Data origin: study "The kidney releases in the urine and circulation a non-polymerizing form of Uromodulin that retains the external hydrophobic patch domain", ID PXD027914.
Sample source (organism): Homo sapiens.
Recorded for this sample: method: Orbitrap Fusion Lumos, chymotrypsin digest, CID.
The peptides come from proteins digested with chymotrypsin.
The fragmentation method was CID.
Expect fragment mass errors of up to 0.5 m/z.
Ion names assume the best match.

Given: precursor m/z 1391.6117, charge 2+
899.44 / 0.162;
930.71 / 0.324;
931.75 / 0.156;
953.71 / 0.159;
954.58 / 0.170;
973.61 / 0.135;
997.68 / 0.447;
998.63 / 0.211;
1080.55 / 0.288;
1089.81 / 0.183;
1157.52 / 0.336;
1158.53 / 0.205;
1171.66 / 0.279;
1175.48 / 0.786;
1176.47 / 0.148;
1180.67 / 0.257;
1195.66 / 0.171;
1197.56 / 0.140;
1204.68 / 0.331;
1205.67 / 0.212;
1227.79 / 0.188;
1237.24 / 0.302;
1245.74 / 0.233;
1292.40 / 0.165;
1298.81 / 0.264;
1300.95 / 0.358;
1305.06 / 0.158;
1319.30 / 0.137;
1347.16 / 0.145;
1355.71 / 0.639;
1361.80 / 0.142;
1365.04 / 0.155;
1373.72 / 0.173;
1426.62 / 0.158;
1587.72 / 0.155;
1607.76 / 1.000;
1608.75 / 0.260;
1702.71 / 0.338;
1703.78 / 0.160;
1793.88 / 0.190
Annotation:
1080.55: y9
1195.66: y10 +D
1607.76: y14
1793.88: y16 +GE
1175.48: b10
1587.72: b14
1702.71: b15 +D
1180.67: b21^2
1237.24: b22^2 +I
1157.52: b10-H2O
1176.47: b10 13C
1608.75: y14 13C
1703.78: b15 13C
Interpretation: [-17.0265]-QKQQEGC[+57.0215]FGEPDAEDEELSKAIQY (0.90)
Formula: C118H176N30O46S
Matched intensity: 42%
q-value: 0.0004
Source protein: UPF0764 protein C16orf89 (C16orf89, Q6UX73)
Protein positions: 279-302